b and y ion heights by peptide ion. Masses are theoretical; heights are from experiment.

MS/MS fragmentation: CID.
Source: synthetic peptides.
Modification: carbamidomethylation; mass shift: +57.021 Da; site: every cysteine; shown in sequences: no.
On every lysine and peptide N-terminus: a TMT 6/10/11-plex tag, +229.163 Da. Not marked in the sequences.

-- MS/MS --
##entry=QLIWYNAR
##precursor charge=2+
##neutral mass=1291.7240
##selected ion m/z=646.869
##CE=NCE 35
mass/charge Height %    annotation
584.3969    100         b3
935.5098    83          y7
709.3416    69          y5
358.2288    67          b1
471.3128    67          b2
770.4763    66          b4
822.4257    65          y6
933.5396    33          b5
1047.5825   29          b6
1118.6196   25          b7
523.2623    22          y4
360.1990    6           y3
246.1561    3           y2

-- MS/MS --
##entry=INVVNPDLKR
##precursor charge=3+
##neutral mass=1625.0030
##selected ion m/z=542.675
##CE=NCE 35
mass/charge Height %    annotation
323.2341    100         y3²⁺
726.4529    39          b9²⁺
642.3853    36          y9²⁺
981.5566    30          b7
556.3656    17          b3
655.4340    16          b4
769.4769    14          b5
429.2740    10          y5²⁺
175.1190    8           y1
343.2543    7           b1
457.2972    7           b2
486.2954    5           y6²⁺
585.3638    3           y8²⁺
645.4609    3           y3
857.5406    3           y5
380.7476    2           y4²⁺
866.5297    2           b6
971.5836    2           y6
266.6920    1           y2²⁺
1070.6520   1           y7

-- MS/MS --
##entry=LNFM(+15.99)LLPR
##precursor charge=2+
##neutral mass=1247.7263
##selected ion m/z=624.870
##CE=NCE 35
mass/charge Height %    annotation
977.5692    100         b6
906.4866    70          y7
343.2543    56          b1
604.3656    53          b3
864.4851    44          b5
272.1717    42          y2
457.2972    35          b2
498.3398    26          y4
751.4010    23          b4
792.4437    20          y6
1074.6219   17          b7
645.3752    15          y5
385.2558    11          y3
175.1190    3           y1
396.7255    2           y6²⁺

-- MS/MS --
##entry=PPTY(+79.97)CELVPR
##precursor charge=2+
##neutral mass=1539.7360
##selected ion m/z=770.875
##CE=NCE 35
mass/charge Height %    annotation
1269.5787   100         b8
272.1717    43          y2
1057.4263   39          b6
1170.5104   35          b7
484.3242    33          y4
1214.5276   22          y9
371.2401    18          y3
1366.6316   10          b9
525.3234    5           b3
613.3668    4           y5
928.3837    4           b5
1016.4271   4           y7
1117.4747   4           y8
607.7674    1           y9²⁺